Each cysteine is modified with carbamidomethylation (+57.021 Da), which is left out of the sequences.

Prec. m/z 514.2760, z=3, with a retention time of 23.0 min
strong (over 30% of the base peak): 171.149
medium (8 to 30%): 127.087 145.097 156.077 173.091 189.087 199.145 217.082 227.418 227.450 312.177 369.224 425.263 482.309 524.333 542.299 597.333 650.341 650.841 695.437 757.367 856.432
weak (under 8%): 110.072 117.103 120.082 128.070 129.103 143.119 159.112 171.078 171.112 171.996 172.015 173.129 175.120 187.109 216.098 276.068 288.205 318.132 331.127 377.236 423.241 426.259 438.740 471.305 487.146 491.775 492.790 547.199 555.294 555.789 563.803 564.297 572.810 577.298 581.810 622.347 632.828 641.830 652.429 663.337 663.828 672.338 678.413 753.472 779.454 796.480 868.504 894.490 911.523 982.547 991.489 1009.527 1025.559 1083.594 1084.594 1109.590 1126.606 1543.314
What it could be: unidentified

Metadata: Material from Homo sapiens was analysed. Sample conditions: strain: HEK293T; material: cells; genotype: nuclear polyG-EGFP overexpression; treatment: transfection with polyG-EGFP plasmid; time: 48 hours post transfection; extract: purified sarcosyl-insoluble inclusion fraction. For digestion, trypsin was used. The measurements used timsTOF Pro as the mass spectrometer and HCD for fragmentation.